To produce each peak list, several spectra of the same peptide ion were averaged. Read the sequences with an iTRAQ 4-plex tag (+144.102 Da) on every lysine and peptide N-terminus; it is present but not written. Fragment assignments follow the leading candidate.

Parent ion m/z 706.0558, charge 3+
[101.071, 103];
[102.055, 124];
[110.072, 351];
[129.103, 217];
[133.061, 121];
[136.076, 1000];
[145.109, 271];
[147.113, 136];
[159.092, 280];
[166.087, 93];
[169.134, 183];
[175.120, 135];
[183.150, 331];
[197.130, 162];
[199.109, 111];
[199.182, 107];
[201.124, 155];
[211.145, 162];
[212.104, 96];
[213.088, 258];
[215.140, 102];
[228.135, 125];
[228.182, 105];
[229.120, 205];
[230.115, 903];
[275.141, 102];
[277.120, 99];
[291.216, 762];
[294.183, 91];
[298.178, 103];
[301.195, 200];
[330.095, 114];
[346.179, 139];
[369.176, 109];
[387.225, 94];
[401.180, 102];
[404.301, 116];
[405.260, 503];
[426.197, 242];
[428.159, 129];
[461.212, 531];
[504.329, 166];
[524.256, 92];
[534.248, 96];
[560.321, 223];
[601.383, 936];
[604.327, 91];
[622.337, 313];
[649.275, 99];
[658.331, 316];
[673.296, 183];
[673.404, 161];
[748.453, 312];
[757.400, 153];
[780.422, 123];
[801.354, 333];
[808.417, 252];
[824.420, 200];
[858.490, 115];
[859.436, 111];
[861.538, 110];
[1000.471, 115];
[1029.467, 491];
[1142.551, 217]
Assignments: 291.216 y1 +K, 405.260 y2 +N, 504.329 y3 +V, 601.383 y4 +P, 301.195 y4++, 748.453 y5 +F, 861.538 y6 +L, 461.212 b3 +SND, 673.296 b5 +PD, 801.354 b6 +Q, 1029.467 b8 +ID, 1142.551 b9 +L, 101.071 immonium Q, 145.109 tag ion
Peptide call: SNDPDQIDLILFPVNK - 0.99
Formula: C90[13C]6H154N22[15N]2O29
Theoretical neutral mass: 2115.1456 Da
Residues whose order the peaks leave open: S1-D3, P4-D5, I7-D8

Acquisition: The analysed material came from Plasmodium falciparum. The data were collected using HCD fragmentation.